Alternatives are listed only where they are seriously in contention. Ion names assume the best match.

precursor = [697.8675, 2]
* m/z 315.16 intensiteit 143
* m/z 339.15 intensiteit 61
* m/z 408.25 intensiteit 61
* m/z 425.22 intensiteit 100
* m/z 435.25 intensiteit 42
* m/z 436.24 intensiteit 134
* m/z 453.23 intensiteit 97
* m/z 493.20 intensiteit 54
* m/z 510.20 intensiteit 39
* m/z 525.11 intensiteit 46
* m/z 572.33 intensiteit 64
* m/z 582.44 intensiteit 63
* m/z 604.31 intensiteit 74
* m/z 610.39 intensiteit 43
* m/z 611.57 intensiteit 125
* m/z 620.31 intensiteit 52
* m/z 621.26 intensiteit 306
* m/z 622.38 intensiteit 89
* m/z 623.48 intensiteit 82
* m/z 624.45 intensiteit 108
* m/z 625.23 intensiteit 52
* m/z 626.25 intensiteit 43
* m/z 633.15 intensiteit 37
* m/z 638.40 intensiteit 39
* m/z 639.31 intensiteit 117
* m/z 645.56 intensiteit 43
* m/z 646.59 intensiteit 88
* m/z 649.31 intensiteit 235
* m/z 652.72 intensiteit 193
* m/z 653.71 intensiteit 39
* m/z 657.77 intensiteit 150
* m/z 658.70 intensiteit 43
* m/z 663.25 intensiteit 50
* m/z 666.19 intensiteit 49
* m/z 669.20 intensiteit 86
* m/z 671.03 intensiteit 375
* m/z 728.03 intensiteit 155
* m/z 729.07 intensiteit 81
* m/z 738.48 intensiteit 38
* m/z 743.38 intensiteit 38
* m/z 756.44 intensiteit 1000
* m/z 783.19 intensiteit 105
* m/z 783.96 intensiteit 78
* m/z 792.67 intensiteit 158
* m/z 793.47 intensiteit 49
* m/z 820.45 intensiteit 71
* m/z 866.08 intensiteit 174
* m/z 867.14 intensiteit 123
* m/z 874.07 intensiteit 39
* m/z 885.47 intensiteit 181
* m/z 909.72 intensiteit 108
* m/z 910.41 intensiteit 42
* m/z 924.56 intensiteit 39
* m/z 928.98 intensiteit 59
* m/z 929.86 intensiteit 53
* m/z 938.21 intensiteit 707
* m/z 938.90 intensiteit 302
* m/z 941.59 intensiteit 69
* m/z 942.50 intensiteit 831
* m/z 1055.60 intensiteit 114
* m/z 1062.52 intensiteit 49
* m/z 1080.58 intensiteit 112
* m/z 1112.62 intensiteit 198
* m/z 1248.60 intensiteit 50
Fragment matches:
| m/z | ion |
|---|---|
| 315.16 | y3 |
| 425.22 | a5 |
| 435.25 | b5-H2O |
| 436.24 | b5-NH3 |
| 453.23 | b5 |
| 493.20 | b6-NH3 |
| 510.20 | b6 |
| 572.33 | y6 |
| 621.26 | b7-H2O or y13^2 |
| 639.31 | b7 |
| 738.48 | y8-H2O |
| 756.44 | y8 |
| 885.47 | y9 |
| 924.56 | y10-H2O |
| 942.50 | y10 |
| 1055.60 | y11 |
| 1062.52 | b12-H2O |
| 1080.58 | b12 |
| 1112.62 | y12 |
| 1248.60 | b14 |
Best candidate: GPQGLGQ[Deamidated]PSGSLPAK (confident)
Modified residues: deamidation on Q7 | Chemical formula: C60H99N17O21 | Mass error: +0.2 ppm | Matched intensity: 44% | Protein match: Protein bassoon (Bsn, O88737) | Residues: 556-570 | Precursor neutral mass: 1393.720 Da

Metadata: The study covers Mus musculus and Rattus norvegicus. Conditions of this sample: material: brain membrane fraction; treatment: affinity purification with anti-NXPH1; method: Orbitrap Elite, CID top10. The sample was digested using trypsin. Fragmentation was done with CID. Low-resolution MS/MS; allow 0.5 m/z on fragment masses.